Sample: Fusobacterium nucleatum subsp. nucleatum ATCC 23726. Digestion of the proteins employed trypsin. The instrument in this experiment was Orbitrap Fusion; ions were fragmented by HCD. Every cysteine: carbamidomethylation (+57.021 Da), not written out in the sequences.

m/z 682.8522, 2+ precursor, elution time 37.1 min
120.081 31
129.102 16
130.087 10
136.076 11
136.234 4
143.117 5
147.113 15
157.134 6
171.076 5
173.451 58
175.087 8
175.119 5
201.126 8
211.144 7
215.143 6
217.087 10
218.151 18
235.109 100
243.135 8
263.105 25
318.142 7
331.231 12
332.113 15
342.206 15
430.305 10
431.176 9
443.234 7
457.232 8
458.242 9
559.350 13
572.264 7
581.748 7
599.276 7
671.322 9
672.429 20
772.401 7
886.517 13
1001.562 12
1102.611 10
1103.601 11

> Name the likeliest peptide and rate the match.
1. DFTDDVIEVIAK	very high, 99%

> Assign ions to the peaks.
120.081 [imm F], 129.102 [y1-18], 130.087 [y1-17], 147.113 [y1], 201.126 [y2-17], 218.151 [y2], 235.109 [a2], 243.135 [IE internal], 263.105 [b2], 331.231 [y3], 332.113 [TDD internal], 342.206 [VIE internal], 430.305 [y4], 457.232 [DVIE internal], 559.350 [y5], 672.429 [y6], 886.517 [y8], 1001.562 [y9], 1102.611 [y10]

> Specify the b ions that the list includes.
b2.